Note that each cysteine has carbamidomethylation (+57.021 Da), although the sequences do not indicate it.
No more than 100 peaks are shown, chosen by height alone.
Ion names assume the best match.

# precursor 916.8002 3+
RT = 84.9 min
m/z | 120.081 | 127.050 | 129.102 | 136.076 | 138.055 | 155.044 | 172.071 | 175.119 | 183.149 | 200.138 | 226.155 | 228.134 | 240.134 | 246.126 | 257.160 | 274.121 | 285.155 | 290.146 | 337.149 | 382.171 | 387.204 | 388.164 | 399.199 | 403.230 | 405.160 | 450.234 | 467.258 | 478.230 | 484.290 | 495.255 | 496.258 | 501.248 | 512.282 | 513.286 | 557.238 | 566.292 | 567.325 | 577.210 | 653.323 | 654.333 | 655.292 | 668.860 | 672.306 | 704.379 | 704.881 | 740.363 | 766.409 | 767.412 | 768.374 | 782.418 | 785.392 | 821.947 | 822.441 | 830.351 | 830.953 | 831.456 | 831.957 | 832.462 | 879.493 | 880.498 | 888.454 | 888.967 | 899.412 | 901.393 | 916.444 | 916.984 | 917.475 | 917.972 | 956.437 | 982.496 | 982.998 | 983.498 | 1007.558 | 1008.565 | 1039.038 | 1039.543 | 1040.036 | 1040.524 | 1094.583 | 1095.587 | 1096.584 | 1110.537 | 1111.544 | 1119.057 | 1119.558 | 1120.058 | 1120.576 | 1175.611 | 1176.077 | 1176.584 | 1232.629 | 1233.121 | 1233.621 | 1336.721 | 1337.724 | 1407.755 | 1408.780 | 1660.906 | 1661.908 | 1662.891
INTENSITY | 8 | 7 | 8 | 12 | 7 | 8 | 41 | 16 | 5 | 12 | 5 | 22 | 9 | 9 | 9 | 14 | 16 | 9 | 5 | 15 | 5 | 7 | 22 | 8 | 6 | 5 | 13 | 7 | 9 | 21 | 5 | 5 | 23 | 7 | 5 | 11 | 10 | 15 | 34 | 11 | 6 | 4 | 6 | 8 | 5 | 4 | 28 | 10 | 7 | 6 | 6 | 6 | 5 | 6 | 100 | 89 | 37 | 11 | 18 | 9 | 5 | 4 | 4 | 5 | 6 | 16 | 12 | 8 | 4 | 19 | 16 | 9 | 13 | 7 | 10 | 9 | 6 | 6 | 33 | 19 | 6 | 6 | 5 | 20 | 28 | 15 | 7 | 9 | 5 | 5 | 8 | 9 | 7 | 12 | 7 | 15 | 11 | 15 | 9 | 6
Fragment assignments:
ion	m/z
immonium Y	136.076
b2-NH3	155.044
b2	172.071
AK internal	200.138
NI internal	228.134
IC-CO internal	246.126
a3	257.160
IC internal	274.121
b3	285.155
b4-NH3	382.171
ICL internal	387.204
NIC internal	388.164
b4	399.199
y3	403.230
CLM internal	405.160
a5	484.290
b5-NH3	495.255
b5-NH3 13C	496.258
INIC internal	501.248
b5	512.282
b5 13C	513.286
b6-NH3	655.292
b6	672.306
y6	766.409
y6 13C	767.412
b7-NH3	768.374
b7	785.392
y15-H2O++	821.947
y15-H2O++ 13C	822.441
y15++	830.953
y15++ 13C	831.456
y15++ 13C2	831.957
y15++ 13C3	832.462
y7	879.493
y7 13C	880.498
b8-NH3	899.412
b9-NH3	956.437
y18++	982.496
y18++ 13C	982.998
y18++ 13C2	983.498
y19++	1039.038
y19++ 13C	1039.543
y19++ 13C2	1040.036
y20-NH3++	1110.537
y20++	1119.057
y20++ 13C	1119.558
y20++ 13C2	1120.058
y21++	1175.611
y22++	1232.629
y22++ 13C	1233.121
y22++ 13C2	1233.621
y11	1336.721
y11 13C	1337.724
y12	1407.755
y15	1660.906
y15 13C	1661.908
Ranking:
#1 GNINICLMGDPGVAKSQ(deam)LLSYIDRL | probable, 90%
Modified residues: deamidation on Q17
Elemental formula: C119H198N32O38S2
Theoretical neutral mass: 2747.3986 Da
Matched intensity: 68%
Backbone bonds with an ion: 12 of 24
Protein's organism: Homo sapiens
Order not fixed by the main ion series: G1-N2, M8-D10, P11-V13, K15-L18, S20-I22, D23-L25

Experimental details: This one is from Homo sapiens. Conditions of this sample: extract: K-GG peptide immunoprecipitation; dose: 15 mg protein input. Ion dissociation was performed by HCD.